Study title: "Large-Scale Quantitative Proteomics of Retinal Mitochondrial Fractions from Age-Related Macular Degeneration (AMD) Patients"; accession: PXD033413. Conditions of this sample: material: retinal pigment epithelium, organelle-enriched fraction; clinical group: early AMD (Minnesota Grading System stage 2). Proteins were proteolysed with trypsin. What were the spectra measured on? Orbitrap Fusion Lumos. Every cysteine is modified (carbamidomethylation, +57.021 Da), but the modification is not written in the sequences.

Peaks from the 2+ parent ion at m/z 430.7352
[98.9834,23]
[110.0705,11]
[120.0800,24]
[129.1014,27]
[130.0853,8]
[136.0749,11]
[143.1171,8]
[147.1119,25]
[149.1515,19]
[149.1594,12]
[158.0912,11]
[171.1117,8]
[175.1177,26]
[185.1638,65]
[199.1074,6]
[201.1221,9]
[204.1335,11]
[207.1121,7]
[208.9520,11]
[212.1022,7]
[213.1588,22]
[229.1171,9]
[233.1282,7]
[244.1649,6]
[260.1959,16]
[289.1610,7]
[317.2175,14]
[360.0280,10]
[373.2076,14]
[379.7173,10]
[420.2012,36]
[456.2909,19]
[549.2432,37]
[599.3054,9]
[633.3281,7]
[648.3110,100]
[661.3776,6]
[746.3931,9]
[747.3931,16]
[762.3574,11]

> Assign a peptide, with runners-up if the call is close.
LVVEMGGR
Probability correct: 99%

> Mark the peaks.
175.1177 (y1); 289.1610 (y3); 420.2012 (y4); 549.2432 (y5); 648.3110 (y6); 213.1588 (b2); 158.0912 (y1-NH3); 185.1638 (a2); 201.1221 (VE-CO internal); 229.1171 (VE internal)

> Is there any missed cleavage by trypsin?
No site was missed.

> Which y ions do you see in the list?
y1, y3, y4, y5 and y6.

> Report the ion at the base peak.
Assignment for m/z 648.3110: y6, i.e. the last 6 residues (VEMGGR), charge 1+.

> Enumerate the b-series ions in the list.
b2.